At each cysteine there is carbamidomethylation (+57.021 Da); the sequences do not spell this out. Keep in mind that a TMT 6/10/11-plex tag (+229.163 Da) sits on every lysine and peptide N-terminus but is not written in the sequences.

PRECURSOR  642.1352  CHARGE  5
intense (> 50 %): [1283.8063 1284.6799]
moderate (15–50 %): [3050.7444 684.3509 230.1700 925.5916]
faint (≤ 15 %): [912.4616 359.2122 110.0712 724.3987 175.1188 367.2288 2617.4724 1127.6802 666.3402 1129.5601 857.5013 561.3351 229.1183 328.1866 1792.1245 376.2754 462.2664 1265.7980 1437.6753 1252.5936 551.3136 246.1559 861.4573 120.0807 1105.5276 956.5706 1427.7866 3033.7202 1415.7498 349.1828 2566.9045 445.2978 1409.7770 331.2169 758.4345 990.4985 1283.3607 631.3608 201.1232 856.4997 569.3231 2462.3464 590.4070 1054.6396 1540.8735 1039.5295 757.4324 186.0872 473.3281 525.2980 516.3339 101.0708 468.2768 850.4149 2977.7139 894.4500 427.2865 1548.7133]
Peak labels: y1 at 175.1188, y3 at 349.1828, y4 at 462.2664, y5 at 561.3351, y6 at 724.3987, y7 at 861.4573, y8 at 990.4985, y9 at 1105.5276, y10 at 1252.5936, y12 at 1437.6753, b1 at 367.2288, b2 at 468.2768, b3 at 569.3231, b4 at 684.3509, b6 at 912.4616, b9 at 1427.7866, b10 at 1540.8735, y13-NH3 at 1548.7133, b3-H2O at 551.3136, b4-H2O at 666.3402, b6-H2O at 894.4500, b9-H2O at 1409.7770, int(ASK) at 516.3339, int(DASK) at 631.3608, Imm-Q at 101.0708, Imm-H at 110.0712, Imm-F at 120.0807, whole tag at 230.1700
Peptide: HTTDLDASKITQGQFDEHYVLSSR - 0.99
Modifications: only the fixed ones
Calculated mass: 3205.6410 Da
Error: -0.4 ppm
Explained intensity: 33%
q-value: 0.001
Species: Homo sapiens

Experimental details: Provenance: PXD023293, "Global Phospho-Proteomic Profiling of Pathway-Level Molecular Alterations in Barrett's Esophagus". Biological source: Homo sapiens. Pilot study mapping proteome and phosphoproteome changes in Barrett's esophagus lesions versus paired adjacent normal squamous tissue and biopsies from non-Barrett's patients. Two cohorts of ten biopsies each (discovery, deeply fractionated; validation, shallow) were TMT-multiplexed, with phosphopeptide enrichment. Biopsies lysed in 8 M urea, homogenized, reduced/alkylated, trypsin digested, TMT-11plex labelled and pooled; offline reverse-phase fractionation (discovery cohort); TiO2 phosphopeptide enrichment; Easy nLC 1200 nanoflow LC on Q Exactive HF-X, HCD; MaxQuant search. Recorded for this sample: material: esophageal biopsy; multiplexed: Barrett's esophagus, paired adjacent normal and non-Barrett's control biopsies. The digesting enzyme was trypsin. Source instrument: Q Exactive HF-X. Multiply charged fragments may be listed at their singly charged m/z, since the data were charge-deconvoluted.